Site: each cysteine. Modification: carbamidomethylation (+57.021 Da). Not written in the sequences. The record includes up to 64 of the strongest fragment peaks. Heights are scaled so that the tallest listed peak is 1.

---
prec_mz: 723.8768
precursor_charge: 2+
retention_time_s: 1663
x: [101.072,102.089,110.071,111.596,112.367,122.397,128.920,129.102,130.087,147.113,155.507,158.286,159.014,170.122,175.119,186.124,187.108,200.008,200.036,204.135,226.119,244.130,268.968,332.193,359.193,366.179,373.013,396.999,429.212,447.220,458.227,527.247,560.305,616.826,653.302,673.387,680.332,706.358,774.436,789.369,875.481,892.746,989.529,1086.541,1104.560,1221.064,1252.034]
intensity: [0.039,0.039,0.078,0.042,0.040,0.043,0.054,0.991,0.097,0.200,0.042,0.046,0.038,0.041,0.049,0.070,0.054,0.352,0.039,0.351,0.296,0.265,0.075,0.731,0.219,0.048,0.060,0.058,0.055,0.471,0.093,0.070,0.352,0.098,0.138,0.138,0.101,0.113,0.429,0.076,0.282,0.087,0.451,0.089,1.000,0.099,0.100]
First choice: VDKDNTTIIDGAGK
Certainty: 99%
Precursor error: +2.0 ppm
Share of listed intensity explained: 71%
Cleavages seen: 11 of 13
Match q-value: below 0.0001
Protein match: Chaperonin GroEL (groL, A0A0B7GQ81)
Position in protein: 324-337
Measured neutral mass: 1445.739 Da
Order taken from the database: V1-D2, G11-A12
Matched peaks: 147.113 (y1), 204.135 (y2), 332.193 (y4), 447.220 (y5), 560.305 (y6), 673.387 (y7), 774.436 (y8), 875.481 (y9), 989.529 (y10), 1104.560 (y11), 616.826 (y12++), 458.227 (b4), 129.102 (y1-H2O), 130.087 (y1-NH3), 186.124 (y2-H2O), 429.212 (y5-H2O), 1086.541 (y11-H2O), 187.108 (a2), 244.130 (int DK)

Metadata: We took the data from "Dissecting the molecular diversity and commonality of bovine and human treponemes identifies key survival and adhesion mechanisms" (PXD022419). Sample conditions: organism: Treponema phagedenis; material: cell pellet. Protease used: trypsin. The instrument used was Q Exactive.